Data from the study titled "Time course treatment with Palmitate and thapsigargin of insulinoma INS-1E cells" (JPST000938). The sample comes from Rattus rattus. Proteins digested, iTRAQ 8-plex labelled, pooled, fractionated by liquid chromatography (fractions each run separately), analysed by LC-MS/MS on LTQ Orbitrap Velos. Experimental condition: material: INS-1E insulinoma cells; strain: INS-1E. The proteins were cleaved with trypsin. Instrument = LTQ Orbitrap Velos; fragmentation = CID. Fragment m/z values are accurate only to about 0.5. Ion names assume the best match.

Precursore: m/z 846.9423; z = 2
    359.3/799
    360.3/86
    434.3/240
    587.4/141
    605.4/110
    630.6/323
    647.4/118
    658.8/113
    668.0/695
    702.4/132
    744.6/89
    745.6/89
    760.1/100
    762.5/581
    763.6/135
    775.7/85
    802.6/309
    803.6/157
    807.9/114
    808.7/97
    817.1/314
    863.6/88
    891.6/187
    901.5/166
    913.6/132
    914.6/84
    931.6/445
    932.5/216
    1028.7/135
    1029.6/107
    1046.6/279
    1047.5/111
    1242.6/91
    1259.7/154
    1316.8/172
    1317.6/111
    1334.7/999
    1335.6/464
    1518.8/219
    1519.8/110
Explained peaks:
  359.3 y3 +LAR
  587.4 y5 +LD
  802.6 y7 +TN
  931.6 y8 +E
  1046.6 y9 +D
  1259.7 y11 +GR
  630.6 y11²⁺
  434.3 b1 +(+304.21)-E
  647.4 b3 +GR
  762.5 b4 +D
  891.6 b5 +E
  1334.7 b9
  668.0 b9²⁺
  1518.8 b11 +LA
  760.1 b11²⁺
  1028.7 y9-H2O
  1242.6 y11-NH3
  744.6 b4-H2O
  1316.8 b9-H2O
  863.6 a5
  360.3 y3+i
  763.6 b4+i
  803.6 y7+i
  932.5 y8+i
  1029.6 y9-H2O+i
  1047.5 y9+i
  1317.6 b9-H2O+i
  1335.6 b9+i
  1519.8 b11+i
Suggested sequence: (+304.21)-EGRDETNLDLAR
Match confidence: 0.99
Mods: an iTRAQ 8-plex tag on the N-terminus
Chemical formula: C62[13C]7H117N22[15N]O26
Calculated monoisotopic mass: 1691.8745 Da
Share of listed intensity explained: 84%
Precursor neutral mass: 1691.870 Da
Residues whose order the peaks leave open: G2-R3, T6-N7, L8-D9, L10-A11